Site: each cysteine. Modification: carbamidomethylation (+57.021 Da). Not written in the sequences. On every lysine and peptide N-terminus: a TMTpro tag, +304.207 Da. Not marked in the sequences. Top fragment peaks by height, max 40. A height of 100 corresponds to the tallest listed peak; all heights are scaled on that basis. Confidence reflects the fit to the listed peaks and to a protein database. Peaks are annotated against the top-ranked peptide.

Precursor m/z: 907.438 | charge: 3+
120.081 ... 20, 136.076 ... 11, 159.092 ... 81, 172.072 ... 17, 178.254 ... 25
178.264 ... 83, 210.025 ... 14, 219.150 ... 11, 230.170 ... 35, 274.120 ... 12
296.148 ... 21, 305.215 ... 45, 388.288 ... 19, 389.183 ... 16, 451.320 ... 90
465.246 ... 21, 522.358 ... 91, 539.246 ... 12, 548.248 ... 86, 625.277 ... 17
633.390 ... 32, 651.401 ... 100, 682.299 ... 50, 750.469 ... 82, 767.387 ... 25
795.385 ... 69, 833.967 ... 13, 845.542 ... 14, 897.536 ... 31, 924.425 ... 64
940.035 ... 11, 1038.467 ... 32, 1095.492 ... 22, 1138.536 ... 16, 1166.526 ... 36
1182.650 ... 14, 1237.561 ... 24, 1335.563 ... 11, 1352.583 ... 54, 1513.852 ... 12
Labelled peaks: 451.320 [y1 +K] | 522.358 [y2 +A] | 651.401 [y3 +E] | 750.469 [y4 +V] | 897.536 [y5 +F] | 1182.650 [y8 +GNN] | 465.246 [b1 +C] | 625.277 [b2 +C] | 682.299 [b3 +G] | 795.385 [b4 +L] | 924.425 [b5 +E] | 1038.467 [b6 +N] | 1095.492 [b7 +G] | 1166.526 [b8 +A] | 1237.561 [b9 +A] | 1352.583 [b10 +D] | 633.390 [y3-H2O] | 1335.563 [b10-NH3] | 767.387 [a4] | 1138.536 [a8] | 172.072 [internal NG] | 120.081 [imm. F] | 159.092 [imm. W] | 305.215 [intact tag]
Top hit: CCGLENGAADWGNNFVEAK (confident)
Formula: C104[13C]14H180N28[15N]4O37S2
Matched intensity: 73%
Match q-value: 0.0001
Source protein: Tetraspanin-8 (Tspan8, Q8R3G9)
Observed mass: 2719.292 Da
Order not fixed by the main ion series: G12-N14

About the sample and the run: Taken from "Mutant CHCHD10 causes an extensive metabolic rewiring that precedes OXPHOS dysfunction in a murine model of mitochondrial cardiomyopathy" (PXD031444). The specimen is from Mus musculus. Sample conditions: material: heart. Protein cleavage by trypsin. Spectra from Orbitrap Fusion Lumos, fragmentation method HCD.